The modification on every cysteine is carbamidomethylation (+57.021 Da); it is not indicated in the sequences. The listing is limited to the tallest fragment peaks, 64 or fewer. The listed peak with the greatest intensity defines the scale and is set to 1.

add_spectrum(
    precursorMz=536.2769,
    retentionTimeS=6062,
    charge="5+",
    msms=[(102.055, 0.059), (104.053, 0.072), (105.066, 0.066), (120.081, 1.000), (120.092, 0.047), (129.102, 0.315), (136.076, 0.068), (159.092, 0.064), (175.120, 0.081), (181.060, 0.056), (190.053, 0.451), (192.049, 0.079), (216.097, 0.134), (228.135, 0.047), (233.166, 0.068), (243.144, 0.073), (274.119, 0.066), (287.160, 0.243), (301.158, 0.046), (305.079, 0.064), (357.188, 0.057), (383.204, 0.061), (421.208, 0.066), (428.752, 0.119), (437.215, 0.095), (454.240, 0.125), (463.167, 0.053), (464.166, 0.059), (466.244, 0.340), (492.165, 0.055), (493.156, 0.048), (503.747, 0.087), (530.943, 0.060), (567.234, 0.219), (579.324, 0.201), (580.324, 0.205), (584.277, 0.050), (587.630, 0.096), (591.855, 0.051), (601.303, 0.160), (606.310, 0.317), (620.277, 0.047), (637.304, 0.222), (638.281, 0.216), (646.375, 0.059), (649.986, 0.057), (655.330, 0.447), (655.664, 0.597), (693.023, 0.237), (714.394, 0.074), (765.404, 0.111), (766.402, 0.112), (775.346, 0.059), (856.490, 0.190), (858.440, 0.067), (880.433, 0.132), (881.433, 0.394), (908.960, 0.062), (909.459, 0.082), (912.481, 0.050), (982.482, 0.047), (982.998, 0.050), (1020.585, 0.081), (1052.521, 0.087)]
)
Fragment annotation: y1+ at 175.120, y5+ at 637.304, y6+ at 765.404, y6++ at 383.204, y7+ at 912.481, y14++ at 880.433, y15++ at 908.960, y15+++ at 606.310, y16++ at 982.482, y16+++ at 655.330, y17+++ at 693.023, b2+ at 243.144, b3+ at 357.188, b4+ at 454.240, b5+ at 601.303, b5++ at 301.158, b6+ at 714.394, y5-NH3+ at 620.277, b4-NH3+ at 437.215, b5-NH3+ at 584.277, imm. E at 102.055, imm. F at 120.081, imm. Y at 136.076, y16+++ M+1 at 655.664, y15++ M+1 at 909.459
Putative peptide: NKNPFLFGSNRFETLFKNQYGR (99%)
Chemical formula: C123H181N35O33
Calculated monoisotopic mass: 2676.3561 Da
Mass error: -3.0 ppm
Share of listed intensity explained: 47%
Cleavages seen: 11 of 21
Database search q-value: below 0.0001
Observed mass: 2676.348 Da

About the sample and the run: Recorded for this sample: material: tempeh; extract: SDS lysate, S-Trap tryptic peptides. Digested with trypsin. Note that the data were acquired on Orbitrap Exploris 480 with HCD fragmentation.